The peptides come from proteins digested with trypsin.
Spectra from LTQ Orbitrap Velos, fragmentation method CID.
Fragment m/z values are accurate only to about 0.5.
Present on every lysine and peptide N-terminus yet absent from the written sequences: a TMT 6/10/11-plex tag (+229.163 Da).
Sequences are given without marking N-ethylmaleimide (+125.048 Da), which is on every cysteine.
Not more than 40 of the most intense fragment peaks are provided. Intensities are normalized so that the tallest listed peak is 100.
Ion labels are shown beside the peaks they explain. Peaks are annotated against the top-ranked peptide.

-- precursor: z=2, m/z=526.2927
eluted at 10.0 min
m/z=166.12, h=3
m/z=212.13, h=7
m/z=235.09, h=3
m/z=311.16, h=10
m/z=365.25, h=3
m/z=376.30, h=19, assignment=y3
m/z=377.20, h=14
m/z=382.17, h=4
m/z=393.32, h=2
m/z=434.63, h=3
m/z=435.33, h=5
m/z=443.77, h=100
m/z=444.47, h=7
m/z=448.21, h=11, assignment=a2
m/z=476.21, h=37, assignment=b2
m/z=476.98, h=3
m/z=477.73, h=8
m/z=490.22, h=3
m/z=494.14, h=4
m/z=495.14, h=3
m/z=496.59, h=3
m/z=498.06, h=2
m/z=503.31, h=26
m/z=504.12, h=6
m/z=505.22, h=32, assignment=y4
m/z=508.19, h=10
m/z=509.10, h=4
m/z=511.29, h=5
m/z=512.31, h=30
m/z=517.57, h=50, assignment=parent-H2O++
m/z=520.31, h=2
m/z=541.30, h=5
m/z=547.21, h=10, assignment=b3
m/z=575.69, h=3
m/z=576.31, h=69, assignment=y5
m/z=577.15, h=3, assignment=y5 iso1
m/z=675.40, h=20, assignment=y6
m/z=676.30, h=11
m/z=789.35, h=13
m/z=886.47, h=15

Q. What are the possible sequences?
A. FVAENSR
ID confidence: fairly confident

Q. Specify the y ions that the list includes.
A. y3, y4, y5 and y6.

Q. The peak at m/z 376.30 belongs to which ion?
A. The ion y3 gives the peak at m/z 376.30; it corresponds to the last 3 residues (NSR), charge 1+.

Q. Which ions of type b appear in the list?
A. b2 and b3.

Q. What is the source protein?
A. Queuosine 5'-phosphate N-glycosylase/hydrolase (QNG1, G3X8U3), residues 13 to 19.